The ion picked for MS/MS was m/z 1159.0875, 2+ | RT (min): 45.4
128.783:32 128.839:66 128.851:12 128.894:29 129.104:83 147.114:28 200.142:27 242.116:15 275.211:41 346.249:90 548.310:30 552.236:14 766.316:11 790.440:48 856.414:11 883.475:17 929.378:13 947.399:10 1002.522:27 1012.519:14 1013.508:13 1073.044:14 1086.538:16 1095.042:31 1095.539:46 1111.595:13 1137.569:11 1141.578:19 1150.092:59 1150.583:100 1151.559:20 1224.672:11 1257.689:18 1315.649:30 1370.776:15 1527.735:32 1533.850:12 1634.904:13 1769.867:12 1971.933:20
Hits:
1. ATSYEMTYIVRPDLESDAKK: confident, 99%
Modified residues: none; Calculated mass: 2316.1308 Da; Cleavages seen: 12 of 19; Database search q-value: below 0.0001
Marked peaks: 1150.583 = precursor-NH3++, 346.249 = y3, 129.104 = y1-H2O, 790.440 = y7, 275.211 = y2, 1527.735 = b13, 1315.649 = b11, 548.310 = y5, 147.114 = y1, 1002.522 = y9, 200.142 = internal-AK, 1971.933 = b17, 1257.689 = y11, 883.475 = y15++, 242.116 = b3-H2O, 1370.776 = y12, 1073.044 = y18++, 552.236 = b5, 929.378 = b8-H2O, 1634.904 = y14, 1769.867 = b15, 1533.850 = y13, 766.316 = b7-H2O, 947.399 = b8

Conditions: Conditions of this sample: material: bacterial cells; medium: meat simulation medium; time: exponential growth phase. Protease for the digest: trypsin. Which instrument and fragmentation? Q Exactive HF-X and HCD.